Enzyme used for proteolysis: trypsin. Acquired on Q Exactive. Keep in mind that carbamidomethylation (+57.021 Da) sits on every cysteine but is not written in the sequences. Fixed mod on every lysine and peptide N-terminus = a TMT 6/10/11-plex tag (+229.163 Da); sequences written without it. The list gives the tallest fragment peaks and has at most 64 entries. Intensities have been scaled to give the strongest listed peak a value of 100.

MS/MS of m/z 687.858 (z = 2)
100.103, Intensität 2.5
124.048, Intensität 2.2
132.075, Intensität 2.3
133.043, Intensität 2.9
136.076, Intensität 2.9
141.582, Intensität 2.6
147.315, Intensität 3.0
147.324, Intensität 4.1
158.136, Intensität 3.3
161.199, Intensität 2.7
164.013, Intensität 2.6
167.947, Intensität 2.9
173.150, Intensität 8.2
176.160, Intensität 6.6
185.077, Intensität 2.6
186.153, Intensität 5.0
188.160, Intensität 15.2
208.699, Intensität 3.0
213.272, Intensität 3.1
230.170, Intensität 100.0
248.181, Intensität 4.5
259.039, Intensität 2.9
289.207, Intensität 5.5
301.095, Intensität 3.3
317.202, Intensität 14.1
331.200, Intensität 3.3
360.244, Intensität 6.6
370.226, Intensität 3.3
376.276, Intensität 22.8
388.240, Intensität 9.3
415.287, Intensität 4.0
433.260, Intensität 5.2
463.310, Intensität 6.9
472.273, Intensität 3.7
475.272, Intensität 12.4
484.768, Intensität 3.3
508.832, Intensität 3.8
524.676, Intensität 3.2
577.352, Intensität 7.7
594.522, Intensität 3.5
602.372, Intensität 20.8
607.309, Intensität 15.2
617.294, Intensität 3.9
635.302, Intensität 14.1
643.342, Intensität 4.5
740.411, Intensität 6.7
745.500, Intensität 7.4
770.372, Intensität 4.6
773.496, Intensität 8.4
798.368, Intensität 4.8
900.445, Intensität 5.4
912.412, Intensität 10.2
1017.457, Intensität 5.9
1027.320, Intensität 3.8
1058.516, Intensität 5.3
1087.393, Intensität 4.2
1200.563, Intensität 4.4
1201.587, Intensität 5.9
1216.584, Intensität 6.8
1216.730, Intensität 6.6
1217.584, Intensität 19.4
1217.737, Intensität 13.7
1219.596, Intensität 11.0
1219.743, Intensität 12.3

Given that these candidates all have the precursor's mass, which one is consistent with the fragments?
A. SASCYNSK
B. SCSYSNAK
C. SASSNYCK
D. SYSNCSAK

Answer: A (SASCYNSK). For the b and y ions, the match counts are 12 for A, 3 for B, 6 for C and 3 for D.

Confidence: secure
Matched peaks:
133.043 → imm. C(cam)
136.076 → imm. Y
230.170 → tag ion
289.207 → a1
317.202 → b1
360.244 → a2
370.226 → b2-H2O
376.276 → y1
388.240 → b2
463.310 → y2
475.272 → b3
577.352 → y3
607.309 → a4
617.294 → b4-H2O
635.302 → b4
740.411 → y4
770.372 → a5
798.368 → b5
900.445 → y5
912.412 → b6
1058.516 → y7